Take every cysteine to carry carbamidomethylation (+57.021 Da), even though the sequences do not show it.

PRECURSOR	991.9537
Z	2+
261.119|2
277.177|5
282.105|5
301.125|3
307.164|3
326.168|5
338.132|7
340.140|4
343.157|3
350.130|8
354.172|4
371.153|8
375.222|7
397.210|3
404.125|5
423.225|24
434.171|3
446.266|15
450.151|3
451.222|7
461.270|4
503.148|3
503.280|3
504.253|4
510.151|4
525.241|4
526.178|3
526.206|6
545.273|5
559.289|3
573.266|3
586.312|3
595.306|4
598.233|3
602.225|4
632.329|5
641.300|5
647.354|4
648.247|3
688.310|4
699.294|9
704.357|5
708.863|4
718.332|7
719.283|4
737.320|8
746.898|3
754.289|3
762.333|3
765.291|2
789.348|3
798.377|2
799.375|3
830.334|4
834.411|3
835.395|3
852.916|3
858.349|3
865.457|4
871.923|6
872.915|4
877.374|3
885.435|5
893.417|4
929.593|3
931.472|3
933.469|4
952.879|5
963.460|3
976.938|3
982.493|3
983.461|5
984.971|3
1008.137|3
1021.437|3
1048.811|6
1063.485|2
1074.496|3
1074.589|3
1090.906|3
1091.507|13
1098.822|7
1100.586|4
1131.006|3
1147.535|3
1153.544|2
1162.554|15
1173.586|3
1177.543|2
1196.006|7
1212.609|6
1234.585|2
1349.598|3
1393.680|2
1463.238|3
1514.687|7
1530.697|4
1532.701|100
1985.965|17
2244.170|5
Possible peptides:
- [Gln->pyro-Glu]-QEPIPSDAAQEMQELGEK (confidence 99%)
Mods: cyclisation to pyroglutamate on the N-terminus; Matched intensity: 39%; Bond coverage: 9 of 17; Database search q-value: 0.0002; Protein's organism: Homo sapiens; Order not fixed by the main ion series: Q1-E2, S6-A8, M12-E14, L15-K18
Assigned peaks:
338.132,b3
423.225,a4
446.266,y4
451.222,b4
573.266,y10-NH3(2+)
718.332,y13(2+)
834.411,y7
871.923,y16(2+)
963.460,y8
983.461,prec-NH3(2+)
1074.496,y9-NH3
1091.507,y9
1162.554,y10
1514.687,y14-H2O
1532.701,y14

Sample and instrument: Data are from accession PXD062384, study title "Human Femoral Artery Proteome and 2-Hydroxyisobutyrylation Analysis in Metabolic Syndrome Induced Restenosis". Material from Homo sapiens was analysed. The digesting enzyme was trypsin. Instrument: timsTOF Pro. Multiply charged fragments may be listed at their singly charged m/z, since the data were charge-deconvoluted.